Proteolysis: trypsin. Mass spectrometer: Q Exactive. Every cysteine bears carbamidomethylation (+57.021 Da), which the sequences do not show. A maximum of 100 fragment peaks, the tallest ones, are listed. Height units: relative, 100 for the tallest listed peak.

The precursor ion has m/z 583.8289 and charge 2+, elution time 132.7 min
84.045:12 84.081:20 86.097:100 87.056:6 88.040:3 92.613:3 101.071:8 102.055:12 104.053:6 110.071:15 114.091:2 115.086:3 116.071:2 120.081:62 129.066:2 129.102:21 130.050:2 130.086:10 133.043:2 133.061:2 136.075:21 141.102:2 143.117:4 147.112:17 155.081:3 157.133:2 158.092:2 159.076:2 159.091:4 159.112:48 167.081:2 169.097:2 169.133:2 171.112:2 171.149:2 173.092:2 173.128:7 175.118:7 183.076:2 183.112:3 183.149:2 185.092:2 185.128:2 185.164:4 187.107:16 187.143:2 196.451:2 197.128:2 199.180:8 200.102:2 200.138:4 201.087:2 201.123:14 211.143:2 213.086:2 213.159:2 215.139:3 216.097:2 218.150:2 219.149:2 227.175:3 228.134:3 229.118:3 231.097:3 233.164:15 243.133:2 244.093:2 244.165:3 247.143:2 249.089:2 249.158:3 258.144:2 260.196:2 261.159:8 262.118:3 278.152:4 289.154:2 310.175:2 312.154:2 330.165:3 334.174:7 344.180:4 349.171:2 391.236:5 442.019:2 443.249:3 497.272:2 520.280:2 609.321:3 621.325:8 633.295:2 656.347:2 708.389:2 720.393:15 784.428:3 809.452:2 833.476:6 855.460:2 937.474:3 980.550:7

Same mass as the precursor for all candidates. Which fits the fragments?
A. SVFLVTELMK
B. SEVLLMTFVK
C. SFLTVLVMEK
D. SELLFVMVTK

A = SVFLVTELMK.

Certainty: secure
Interpreted peaks: 84.045: imm E-H2O, 84.081: imm K-NH3, 86.097: imm L/I, 102.055: imm E, 104.053: imm M, 120.081: imm F, 129.102: y1-H2O, 130.086: y1-NH3, 147.112: y1, 159.112: a2, 169.097: b2-H2O, 173.128: internal-VT-CO, 183.112: internal-VT-H2O, 185.164: internal-LV-CO, 187.107: b2, 201.123: internal-VT, 213.086: internal-TE-H2O, 213.159: internal-LV, 215.139: internal-EL-CO, 219.149: internal-VF-CO, 231.097: internal-TE, 233.164: internal-FL-CO, 243.133: internal-EL, 247.143: internal-VF, 261.159: internal-FL, 278.152: y2, 312.154: internal-VTE-H2O, 330.165: internal-VTE, 334.174: b3, 344.180: internal-TEL, 391.236: y3, 443.249: internal-LVTE, 520.280: y4, 621.325: y5, 720.393: y6, 833.476: y7, 980.550: y8